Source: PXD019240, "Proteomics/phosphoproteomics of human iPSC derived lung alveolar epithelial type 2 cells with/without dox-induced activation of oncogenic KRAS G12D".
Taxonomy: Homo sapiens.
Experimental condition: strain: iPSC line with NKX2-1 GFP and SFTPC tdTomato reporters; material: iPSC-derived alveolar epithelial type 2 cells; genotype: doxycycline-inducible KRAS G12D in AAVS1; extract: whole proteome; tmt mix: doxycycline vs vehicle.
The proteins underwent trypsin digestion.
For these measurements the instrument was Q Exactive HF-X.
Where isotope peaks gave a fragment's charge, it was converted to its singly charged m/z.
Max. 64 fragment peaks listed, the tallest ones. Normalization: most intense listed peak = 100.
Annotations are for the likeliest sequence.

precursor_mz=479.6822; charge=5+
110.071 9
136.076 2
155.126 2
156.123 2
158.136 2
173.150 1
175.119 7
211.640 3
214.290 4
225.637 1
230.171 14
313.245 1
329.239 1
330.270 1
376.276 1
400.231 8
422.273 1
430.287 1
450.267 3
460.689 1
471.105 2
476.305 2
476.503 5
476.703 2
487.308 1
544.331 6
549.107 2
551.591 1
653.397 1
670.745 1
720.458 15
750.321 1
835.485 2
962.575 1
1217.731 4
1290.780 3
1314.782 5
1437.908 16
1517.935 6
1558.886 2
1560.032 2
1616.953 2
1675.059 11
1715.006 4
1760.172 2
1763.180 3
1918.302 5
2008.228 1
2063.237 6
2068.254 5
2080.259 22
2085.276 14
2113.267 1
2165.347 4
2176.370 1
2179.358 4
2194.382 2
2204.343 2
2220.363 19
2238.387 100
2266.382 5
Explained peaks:
m/z 175.119: y1 +R
m/z 400.231: y3 +PQ
m/z 1616.953: y10
m/z 329.239: b1 +[TMT6plex]-V
m/z 430.287: b2 +T
m/z 544.331: b3 +N
m/z 110.071: immonium H
m/z 230.171: cleaved tag
Candidates, best first: {"[TMT6plex]-VTNHPSNK[TMT6plex]VK[TMT6plex]SDPQR": "high"}
Modified residues: a TMT 6/10/11-plex tag on the N-terminus, a TMT 6/10/11-plex tag on K8 and a TMT 6/10/11-plex tag on K10; Mass error: -0.1 ppm; Source protein: Methyl-CpG-binding domain protein 2 (MBD2, Q9UBB5); Taxon: Homo sapiens; Neutral mass: 2393.375 Da; Order not shown by the fragments: H4-P5, S6-D12, P13-Q14